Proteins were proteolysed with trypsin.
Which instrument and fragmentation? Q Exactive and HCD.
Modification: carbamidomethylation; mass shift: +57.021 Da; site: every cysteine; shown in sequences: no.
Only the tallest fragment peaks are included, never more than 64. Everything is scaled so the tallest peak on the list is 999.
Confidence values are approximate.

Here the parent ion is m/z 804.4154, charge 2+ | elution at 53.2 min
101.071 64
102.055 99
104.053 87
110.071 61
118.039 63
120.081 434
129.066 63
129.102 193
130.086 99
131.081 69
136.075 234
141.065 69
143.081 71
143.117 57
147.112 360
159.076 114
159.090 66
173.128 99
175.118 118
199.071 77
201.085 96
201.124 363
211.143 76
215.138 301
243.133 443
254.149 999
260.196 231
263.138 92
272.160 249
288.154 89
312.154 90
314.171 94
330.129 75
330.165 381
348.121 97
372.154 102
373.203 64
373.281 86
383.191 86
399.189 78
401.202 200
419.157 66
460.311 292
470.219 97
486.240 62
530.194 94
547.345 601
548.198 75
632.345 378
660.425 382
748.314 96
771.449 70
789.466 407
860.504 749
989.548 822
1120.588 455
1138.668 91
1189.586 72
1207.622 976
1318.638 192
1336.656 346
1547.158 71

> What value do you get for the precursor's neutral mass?
1606.816 Da [(m/z − 1.00728) × 2].

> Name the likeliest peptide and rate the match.
* ASLESMEAEISSLLK, probability 99%

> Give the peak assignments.
ion	m/z
y1 +K	147.11
y2 +L	260.20
y3 +L	373.28
y4 +S	460.31
y5 +S	547.35
y6 +I	660.43
y7 +E	789.47
y8 +A	860.50
y9 +E	989.55
y10 +M	1120.59
y11 +S	1207.62
y12 +E	1336.66
b2 +AS	159.08
b3 +L	272.16
b4 +E	401.20
b7 +SME	748.31
y1-H2O	129.10
y1-NH3	130.09
y7-H2O	771.45
y12-H2O	1318.64
b2-H2O	141.07
b3-H2O	254.15
b4-H2O	383.19
b5-H2O	470.22
a2	131.08
int(SL-CO)	173.13
int(EA)	201.09
int(SL)	201.12
int(LE-CO)	215.14
int(LE)	243.13
int(ISS)	288.15
int(SLE-H2O)	312.15
int(AEI)	314.17
int(EAE)	330.13
int(SLE)	330.17
int(ESM)	348.12
int(SMEA)	419.16
imm. E	102.06
imm. M	104.05

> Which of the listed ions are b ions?
b2, b3, b4 and b7.

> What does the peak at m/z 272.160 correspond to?
What appears at m/z 272.160 is b3, namely the first 3 residues (ASL), charge 1+.

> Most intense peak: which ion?
The signal at m/z 254.149 corresponds to b3-H2O, namely the first 3 residues (ASL), charge 1+ after loss of water.